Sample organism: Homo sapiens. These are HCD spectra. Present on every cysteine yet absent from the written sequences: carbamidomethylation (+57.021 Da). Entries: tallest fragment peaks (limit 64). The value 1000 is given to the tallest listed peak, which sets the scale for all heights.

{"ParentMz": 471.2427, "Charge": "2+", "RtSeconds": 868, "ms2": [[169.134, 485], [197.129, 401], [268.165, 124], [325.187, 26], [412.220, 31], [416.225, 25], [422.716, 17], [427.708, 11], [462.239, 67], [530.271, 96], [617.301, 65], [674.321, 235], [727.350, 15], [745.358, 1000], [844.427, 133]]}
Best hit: PVAGSGGPGSR
Confidence: 99%
Formula: C38H64N14O14; Theoretical neutral mass: 940.4726 Da; Precursor error: -1.9 ppm; Cleavages seen: 6 of 10; Organism: Homo sapiens; Residues the ladder does not order: P8-R11
Peak annotations: 745.358 is y9 | 169.134 is a2 | 197.129 is b2 | 674.321 is y8 | 844.427 is y10 | 268.165 is b3 | 530.271 is y6 | 462.239 is p-H2O^2+ | 617.301 is y7 | 412.220 is b5 | 325.187 is b4 | 416.225 is y4 | 422.716 is y10^2+ | 727.350 is y9-H2O